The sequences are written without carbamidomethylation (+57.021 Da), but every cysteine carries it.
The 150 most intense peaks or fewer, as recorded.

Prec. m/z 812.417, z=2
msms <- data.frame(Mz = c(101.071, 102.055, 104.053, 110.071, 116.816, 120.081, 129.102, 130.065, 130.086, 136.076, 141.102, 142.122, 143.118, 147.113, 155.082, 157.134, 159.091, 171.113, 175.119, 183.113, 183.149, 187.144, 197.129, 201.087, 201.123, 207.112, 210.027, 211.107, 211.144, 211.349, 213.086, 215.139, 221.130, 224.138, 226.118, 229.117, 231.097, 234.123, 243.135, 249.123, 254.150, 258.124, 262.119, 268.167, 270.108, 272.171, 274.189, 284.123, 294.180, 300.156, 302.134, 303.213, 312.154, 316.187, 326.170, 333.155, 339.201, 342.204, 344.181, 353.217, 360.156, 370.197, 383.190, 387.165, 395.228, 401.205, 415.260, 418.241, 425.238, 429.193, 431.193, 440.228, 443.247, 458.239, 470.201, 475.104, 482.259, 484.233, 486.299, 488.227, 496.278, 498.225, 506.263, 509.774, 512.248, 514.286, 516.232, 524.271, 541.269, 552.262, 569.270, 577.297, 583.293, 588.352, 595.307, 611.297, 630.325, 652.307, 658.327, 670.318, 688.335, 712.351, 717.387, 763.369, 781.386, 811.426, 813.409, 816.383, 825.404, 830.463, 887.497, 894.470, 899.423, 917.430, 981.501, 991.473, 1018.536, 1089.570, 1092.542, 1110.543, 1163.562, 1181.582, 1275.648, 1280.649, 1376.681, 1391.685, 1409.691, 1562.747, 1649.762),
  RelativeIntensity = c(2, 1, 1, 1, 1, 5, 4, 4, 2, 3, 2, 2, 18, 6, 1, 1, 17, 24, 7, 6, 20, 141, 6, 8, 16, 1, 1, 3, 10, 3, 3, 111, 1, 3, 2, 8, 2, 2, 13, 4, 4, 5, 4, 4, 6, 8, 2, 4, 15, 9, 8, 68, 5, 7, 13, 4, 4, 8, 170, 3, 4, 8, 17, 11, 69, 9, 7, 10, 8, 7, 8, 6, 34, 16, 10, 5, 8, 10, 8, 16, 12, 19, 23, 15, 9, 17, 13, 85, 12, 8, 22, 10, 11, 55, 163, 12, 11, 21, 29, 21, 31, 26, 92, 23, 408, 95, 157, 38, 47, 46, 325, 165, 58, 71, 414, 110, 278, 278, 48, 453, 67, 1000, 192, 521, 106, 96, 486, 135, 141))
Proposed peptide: TLEVAESIWAETFK
Confidence: 99%
Molecular formula: C75H114N16O24
Theoretical neutral mass: 1622.8192 Da
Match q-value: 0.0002
Source protein: Fructose-bisphosphate aldolase (A6XGS0)
Neutral mass: 1622.819 Da
Order taken from the database: T1-L2
Ions assigned: 147.113: y1, 294.180: y2, 395.228: y3, 524.271: y4, 595.307: y5, 781.386: y6, 894.470: y7, 981.501: y8, 1110.543: y9, 1181.582: y10, 1280.649: y11, 1409.691: y12, 215.139: b2, 344.181: b3, 443.247: b4, 514.286: b5, 129.102: y1-H2O, 130.086: y1-NH3, 506.263: y4-H2O, 577.297: y5-H2O, 763.369: y6-H2O, 1092.542: y9-H2O, 1163.562: y10-H2O, 1391.685: y12-H2O, 197.129: b2-H2O, 326.170: b3-H2O, 425.238: b4-H2O, 496.278: b5-H2O, 712.351: b7-H2O, 187.144: a2, 316.187: a3, 143.118: VA-CO internal, 171.113: VA internal, 183.113: SI-H2O internal, 201.087: AE internal, 201.123: SI internal, 211.107: EV-H2O internal, 213.086: ET-H2O internal, 221.130: TF-CO internal, 229.117: EV internal, 231.097: ET internal, 243.135: LE internal, 249.123: TF internal, 258.124: WA internal, 284.123: AET-H2O internal, 300.156: EVA internal, 302.134: AET internal, 342.204: LEV internal, 387.165: WAE internal, 401.205: AESI internal, 458.239: SIWA internal, 102.055: imm. E, 120.081: imm. F, 159.091: imm. W

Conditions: Derived from Polytomella sp. SAG 198.80. The sample: strain: SAG 198.80; material: cells; medium: HBP medium with butyrate (1 gC/L); time: exponential growth phase. Digestion: trypsin. Recorded on Q Exactive HF.